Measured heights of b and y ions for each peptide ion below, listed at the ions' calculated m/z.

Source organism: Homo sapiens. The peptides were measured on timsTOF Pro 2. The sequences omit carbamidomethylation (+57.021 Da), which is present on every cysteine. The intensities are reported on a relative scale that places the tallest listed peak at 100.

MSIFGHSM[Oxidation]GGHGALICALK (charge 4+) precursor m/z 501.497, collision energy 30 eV
pk 717.433 100 [y6]
pk 836.408 78 [y16++]
pk 845.491 74 [y8]
pk 643.774 72 [b13++]
pk 665.834 72 [y13++]
pk 734.363 65 [y14++]
pk 491.265 61 [y4]
pk 260.197 55 [y2]
pk 788.470 34 [y7]
pk 1096.593 28 [y11]

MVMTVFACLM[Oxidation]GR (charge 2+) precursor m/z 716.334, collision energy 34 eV
pk 1070.512 100 [y9]
pk 969.464 82 [y8]
pk 723.328 76 [y6]
pk 362.157 69 [b3]
pk 652.291 69 [y5]
pk 463.204 69 [b4]
pk 870.396 56 [y7]
pk 1201.553 49 [y10]
pk 780.378 20 [b7]

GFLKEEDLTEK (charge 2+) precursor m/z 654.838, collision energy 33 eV
pk 863.399 100 [y7]
pk 605.314 89 [y5]
pk 490.287 88 [y4]
pk 819.388 81 [b7]
pk 1033.520 50 [b9]
pk 377.203 49 [y3]
pk 734.357 47 [y6]
pk 1104.578 44 [y9]
pk 1162.563 41 [b10]
pk 991.494 37 [y8]
pk 932.472 31 [b8]